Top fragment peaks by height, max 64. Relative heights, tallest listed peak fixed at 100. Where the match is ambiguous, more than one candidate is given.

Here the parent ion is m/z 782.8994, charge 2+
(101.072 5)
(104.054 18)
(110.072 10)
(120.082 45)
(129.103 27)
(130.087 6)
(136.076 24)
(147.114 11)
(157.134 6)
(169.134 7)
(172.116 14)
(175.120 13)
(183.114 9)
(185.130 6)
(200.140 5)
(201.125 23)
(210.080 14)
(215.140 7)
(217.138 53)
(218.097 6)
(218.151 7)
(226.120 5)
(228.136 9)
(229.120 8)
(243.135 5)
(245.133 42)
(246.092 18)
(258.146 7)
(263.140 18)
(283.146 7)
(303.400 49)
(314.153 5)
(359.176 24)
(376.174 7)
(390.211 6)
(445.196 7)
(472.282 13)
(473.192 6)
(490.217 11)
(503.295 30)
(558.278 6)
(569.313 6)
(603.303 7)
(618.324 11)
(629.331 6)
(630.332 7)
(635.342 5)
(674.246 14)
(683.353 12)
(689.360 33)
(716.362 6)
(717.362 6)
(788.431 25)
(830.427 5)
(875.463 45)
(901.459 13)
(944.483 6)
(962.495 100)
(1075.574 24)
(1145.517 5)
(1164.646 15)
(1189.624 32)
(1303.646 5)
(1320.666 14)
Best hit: MLMNLSSVADLNTR
Probability: 99%
Formula: C64H113N19O22S2; Precursor error: +6.0 ppm; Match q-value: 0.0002
Ions assigned: 962.50 y9; 217.14 a2; 875.46 y8; 245.13 b2; 689.36 y6; 1189.62 y11; 503.30 y4; 788.43 y7; 1075.57 y10; 359.18 internal LMN; 201.13 internal LS; 246.09 internal MN; 104.05 imm(M); 1320.67 y12; 175.12 y1; 490.22 b4; 618.32 y5; 183.11 internal LS-18; 228.14 internal NL; 229.12 internal DL; 376.17 b3; 603.30 b5; 258.15 internal SVA; 473.19 b4-17; 218.10 internal MN-28; 944.48 y9-18; 390.21 y3; 200.14 internal NL-28; 1303.65 y12-17

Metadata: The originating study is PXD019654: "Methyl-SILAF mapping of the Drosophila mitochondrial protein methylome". Taxonomy: Drosophila melanogaster. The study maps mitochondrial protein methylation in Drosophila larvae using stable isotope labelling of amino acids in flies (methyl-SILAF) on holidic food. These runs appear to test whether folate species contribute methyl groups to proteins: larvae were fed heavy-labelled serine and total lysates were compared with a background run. Proteolytic enzyme: trypsin. Dissociation method: HCD.